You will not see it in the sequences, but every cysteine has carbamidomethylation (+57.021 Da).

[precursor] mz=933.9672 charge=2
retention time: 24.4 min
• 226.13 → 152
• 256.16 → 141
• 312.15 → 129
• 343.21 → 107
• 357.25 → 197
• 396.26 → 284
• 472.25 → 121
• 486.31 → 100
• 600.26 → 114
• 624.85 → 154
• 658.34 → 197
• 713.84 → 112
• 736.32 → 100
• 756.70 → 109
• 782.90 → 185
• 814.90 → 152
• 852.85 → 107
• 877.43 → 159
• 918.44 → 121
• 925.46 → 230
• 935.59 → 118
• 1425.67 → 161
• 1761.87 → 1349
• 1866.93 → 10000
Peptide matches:
1. IQSLTSGCAYKGDEPIK (confidence 85%)
Modified residues: only the fixed ones; Formula: C80H131N21O28S; Mass error: +0.3 ppm; Matched intensity: 76%; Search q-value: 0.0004; Protein: Tat pathway signal sequence domain protein (CCNA_03909, A0A0H3ID02); Protein positions: 97-113; Taxon: Caulobacter vibrioides; Neutral mass: 1865.920 Da
Peak assignments: prec = 1866.93 | prec-NH3^2+ = 925.46 | y3 = 357.25 | y6 = 658.34 | y13 = 1425.67 | y16^2+ = 877.43 | b9 = 918.44

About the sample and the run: The material is from Caulobacter vibrioides NA1000. Enzymatic digestion was performed using trypsin. Mass spectrometer used: timsTOF Pro.